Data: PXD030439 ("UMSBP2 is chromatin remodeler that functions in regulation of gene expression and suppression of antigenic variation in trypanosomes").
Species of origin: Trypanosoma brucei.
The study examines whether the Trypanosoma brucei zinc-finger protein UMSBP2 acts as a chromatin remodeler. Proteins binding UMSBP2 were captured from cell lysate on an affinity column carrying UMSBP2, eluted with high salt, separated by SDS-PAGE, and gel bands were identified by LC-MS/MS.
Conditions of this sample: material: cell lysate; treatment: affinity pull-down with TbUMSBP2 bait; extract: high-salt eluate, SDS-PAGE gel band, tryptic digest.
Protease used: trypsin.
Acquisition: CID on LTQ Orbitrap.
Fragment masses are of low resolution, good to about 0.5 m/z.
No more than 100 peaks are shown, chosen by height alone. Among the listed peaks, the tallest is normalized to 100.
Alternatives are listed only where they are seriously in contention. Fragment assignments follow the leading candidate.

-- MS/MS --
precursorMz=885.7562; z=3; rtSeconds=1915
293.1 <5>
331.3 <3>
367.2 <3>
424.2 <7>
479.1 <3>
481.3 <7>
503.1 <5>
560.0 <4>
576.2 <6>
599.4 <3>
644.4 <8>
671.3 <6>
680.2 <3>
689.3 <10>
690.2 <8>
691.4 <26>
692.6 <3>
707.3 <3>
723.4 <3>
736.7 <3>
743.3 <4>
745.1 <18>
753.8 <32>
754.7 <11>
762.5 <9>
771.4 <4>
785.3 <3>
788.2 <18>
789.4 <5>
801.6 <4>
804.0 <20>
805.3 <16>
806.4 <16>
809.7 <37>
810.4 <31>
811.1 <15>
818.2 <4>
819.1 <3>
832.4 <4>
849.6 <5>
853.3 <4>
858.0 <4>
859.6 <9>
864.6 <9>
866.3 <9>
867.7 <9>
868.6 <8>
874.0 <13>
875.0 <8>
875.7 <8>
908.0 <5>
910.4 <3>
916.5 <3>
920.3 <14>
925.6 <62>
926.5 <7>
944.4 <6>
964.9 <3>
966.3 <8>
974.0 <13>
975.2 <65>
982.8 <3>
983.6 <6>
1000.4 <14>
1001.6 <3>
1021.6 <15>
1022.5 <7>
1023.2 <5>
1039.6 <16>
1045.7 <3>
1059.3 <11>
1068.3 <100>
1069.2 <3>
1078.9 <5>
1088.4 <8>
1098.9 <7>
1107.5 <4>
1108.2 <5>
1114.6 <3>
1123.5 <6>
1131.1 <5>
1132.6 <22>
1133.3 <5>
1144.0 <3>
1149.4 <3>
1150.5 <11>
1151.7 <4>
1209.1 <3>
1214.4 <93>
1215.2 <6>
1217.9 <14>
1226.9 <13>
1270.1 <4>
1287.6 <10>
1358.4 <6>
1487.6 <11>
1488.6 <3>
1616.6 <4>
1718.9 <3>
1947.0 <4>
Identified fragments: 367.2 -> y3, 424.2 -> y4, 481.3 -> y5, 691.4 -> y7, 805.3 -> y8, 920.3 -> y9, 1021.6 -> y10, 1150.5 -> y11, 810.4 -> y15^2+, 925.6 -> y17^2+, 975.2 -> y18^2+, 1039.6 -> y19^2+, 1068.3 -> y20^2+, 1214.4 -> y22^2+, 707.3 -> b6, 1149.4 -> b10, 818.2 -> b14^2+, 1088.4 -> b19^2+, 1226.9 -> b22^2+, 1287.6 -> b11-18, 1487.6 -> b13-18, 859.6 -> b15-18^2+, 974.0 -> b17-18^2+, 689.3 -> b6-18 or b12^2+, 753.8 -> y14^2+ or b13^2+, 1059.3 -> y20-18^2+ or y20-17^2+, 1132.6 -> y21^2+ or y11-18, 1217.9 -> b22-18^2+ or b22-17^2+, 692.6 -> y7 M+1, 1022.5 -> y10 M+1, 1488.6 -> b13-18 M+1
Interpretation: EVYEGEVTELRAEETDNPLGGYGK (confidence 99%)
Formula: C114H175N29O44; Calculated monoisotopic mass: 2654.2348 Da; Protein: RuvB-like helicase (Tb04.2L9.390, Q581V4); Species: Trypanosoma brucei